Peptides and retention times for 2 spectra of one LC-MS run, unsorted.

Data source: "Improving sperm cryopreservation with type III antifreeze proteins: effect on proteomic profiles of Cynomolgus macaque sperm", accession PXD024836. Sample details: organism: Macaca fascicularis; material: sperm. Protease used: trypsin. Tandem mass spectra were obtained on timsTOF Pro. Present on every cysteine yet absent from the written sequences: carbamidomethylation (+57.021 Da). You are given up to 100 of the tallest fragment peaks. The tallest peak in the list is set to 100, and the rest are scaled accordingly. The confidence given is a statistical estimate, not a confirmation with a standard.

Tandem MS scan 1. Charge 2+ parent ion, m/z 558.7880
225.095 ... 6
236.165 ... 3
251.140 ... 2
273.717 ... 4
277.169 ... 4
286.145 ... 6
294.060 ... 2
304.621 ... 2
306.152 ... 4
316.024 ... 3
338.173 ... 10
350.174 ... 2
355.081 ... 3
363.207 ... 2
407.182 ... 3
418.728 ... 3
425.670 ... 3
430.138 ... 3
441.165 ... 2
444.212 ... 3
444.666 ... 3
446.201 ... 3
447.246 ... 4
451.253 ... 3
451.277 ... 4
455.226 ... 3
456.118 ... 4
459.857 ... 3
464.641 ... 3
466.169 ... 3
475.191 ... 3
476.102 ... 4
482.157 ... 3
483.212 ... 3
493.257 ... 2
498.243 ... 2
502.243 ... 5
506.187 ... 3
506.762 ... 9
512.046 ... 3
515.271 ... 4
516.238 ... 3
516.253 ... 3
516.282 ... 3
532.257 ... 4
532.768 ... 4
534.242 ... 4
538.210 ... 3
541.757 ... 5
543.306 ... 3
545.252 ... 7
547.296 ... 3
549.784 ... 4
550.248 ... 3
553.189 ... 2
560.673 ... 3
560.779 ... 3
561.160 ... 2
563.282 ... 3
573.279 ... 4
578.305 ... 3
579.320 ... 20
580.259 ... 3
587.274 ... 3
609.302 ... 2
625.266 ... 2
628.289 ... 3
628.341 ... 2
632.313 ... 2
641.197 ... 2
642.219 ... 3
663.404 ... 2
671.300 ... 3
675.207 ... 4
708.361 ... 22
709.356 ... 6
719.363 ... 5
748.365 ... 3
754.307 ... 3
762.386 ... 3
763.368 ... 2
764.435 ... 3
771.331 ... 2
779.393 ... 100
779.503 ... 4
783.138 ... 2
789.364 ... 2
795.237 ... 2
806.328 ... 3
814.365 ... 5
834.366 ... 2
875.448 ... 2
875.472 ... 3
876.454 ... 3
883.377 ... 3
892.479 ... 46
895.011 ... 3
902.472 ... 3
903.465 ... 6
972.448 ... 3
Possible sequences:
* SHLAEEFKR | 0.99
Marked peaks:
mz,ion
225.095,b2
506.762,y8-NH3^2
515.271,y8^2
549.784,p-H2O^2
579.320,y4
708.361,y5
779.393,y6
814.365,b7
875.448,y7-NH3
892.479,y7
Recorded at 11.4 min

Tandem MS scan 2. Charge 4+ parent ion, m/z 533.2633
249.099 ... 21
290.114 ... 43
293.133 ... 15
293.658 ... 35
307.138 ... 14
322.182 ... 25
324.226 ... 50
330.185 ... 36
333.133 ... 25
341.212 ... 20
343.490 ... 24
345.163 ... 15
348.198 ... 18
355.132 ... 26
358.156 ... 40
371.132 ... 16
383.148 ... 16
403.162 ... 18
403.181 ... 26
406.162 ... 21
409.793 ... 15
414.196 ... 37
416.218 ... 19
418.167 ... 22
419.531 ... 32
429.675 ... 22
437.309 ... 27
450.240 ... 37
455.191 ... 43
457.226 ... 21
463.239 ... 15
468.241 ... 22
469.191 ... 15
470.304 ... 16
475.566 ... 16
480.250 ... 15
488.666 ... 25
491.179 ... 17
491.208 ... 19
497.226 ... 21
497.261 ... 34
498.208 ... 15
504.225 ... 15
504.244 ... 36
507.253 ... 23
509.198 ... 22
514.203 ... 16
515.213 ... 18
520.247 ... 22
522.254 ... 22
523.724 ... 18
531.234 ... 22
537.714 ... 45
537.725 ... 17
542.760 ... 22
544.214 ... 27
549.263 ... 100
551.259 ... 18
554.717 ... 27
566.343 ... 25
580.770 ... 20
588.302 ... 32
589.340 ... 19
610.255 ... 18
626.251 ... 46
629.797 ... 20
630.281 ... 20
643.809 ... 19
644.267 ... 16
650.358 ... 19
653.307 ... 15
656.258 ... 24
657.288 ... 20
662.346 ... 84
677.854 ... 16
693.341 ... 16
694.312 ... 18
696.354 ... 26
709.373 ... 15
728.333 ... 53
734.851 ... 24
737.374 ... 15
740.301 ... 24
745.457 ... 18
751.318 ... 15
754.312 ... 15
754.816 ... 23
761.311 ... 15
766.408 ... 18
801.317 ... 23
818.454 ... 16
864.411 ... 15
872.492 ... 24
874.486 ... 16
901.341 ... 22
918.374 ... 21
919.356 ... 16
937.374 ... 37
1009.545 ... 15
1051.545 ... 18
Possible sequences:
* ALHQYN[+0.9840]QQHHPLLLECK | 0.95
Marked peaks:
mz,ion
290.114,y2-NH3
307.138,y2
322.182,b3
418.167,y3-H2O
450.240,b4
468.241,y11^3
549.263,y4
629.797,b10^2
662.346,y5
693.341,y11-NH3^2
728.333,b6
734.851,b12^2
872.492,y7
1009.545,y8
Recorded at 14.2 min